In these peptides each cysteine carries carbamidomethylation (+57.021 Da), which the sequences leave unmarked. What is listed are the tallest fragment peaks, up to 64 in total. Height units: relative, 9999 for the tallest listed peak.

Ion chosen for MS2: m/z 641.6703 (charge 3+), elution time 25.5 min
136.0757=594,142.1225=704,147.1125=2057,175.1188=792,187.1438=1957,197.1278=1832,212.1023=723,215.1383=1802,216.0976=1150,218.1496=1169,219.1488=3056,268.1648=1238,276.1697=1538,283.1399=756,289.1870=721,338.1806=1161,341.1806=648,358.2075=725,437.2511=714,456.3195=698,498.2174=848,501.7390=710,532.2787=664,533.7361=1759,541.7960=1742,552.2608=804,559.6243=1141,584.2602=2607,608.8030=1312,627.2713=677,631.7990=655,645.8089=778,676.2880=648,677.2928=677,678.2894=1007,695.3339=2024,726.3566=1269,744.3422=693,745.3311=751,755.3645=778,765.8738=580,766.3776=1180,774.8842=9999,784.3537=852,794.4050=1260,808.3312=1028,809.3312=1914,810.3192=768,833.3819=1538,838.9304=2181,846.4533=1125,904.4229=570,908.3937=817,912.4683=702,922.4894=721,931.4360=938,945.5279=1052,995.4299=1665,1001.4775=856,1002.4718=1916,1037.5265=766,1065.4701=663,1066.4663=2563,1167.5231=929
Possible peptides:
* VFKPNATQDKVYNEAAK [0.99]
Chemical formula: C86H135N23O27
Calculated mass: 1921.9898 Da
Precursor error: -0.4 ppm
Intensity explained: 39%
Cleavages seen: 12 of 16
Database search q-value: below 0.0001
Order not fixed by the main ion series: N5-Q8, N13-E14
Identified fragments: 147.1125 y1 | 218.1496 y2 | 289.1870 y3 | 532.2787 y5 | 695.3339 y6 | 794.4050 y7 | 922.4894 y8 | 1037.5265 y9 | 726.3566 y13++ | 774.8842 y14++ | 838.9304 y15++ | 559.6243 y15+++ | 912.4683 y16++ | 765.8738 y14-H2O++ | 766.3776 y14-NH3++ | 358.2075 b3-NH3 | 219.1488 a2 | 283.1399 int(PNA) | 627.2713 int(PNATQD) | 136.0757 imm Y

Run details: Sample from Nasonia vitripennis. Proteins were digested with trypsin. Measured on Q Exactive HF.